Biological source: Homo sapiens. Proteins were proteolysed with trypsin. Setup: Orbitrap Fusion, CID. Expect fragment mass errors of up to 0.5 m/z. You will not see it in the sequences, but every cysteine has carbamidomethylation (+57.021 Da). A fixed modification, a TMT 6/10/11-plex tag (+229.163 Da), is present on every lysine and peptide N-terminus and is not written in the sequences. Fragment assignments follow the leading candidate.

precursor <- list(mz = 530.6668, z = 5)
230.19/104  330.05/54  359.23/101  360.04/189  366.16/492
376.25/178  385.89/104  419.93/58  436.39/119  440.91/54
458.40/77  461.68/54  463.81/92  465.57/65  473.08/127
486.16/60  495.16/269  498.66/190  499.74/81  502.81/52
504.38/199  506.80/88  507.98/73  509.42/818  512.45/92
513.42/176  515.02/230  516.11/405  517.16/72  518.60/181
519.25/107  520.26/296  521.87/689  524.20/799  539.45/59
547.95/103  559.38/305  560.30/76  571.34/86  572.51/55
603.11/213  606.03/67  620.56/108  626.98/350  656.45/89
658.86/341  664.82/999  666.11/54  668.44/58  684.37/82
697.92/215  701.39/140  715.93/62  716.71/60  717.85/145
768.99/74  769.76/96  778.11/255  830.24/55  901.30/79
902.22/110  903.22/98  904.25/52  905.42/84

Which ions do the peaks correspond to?
359.23 = y1-NH3; 376.25 = y1; 385.89 = y4++; 436.39 = y5++; 513.42 = y2; 559.38 = b3; 560.30 = b3 isotope; 606.03 = y8++; 620.56 = b9++; 626.98 = y14+++; 656.45 = y9++ or y3-NH3; 664.82 = y15+++; 778.11 = b12++

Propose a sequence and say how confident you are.
NTNVNAMHQVTDSHTPCHK
Chance of being right: 99%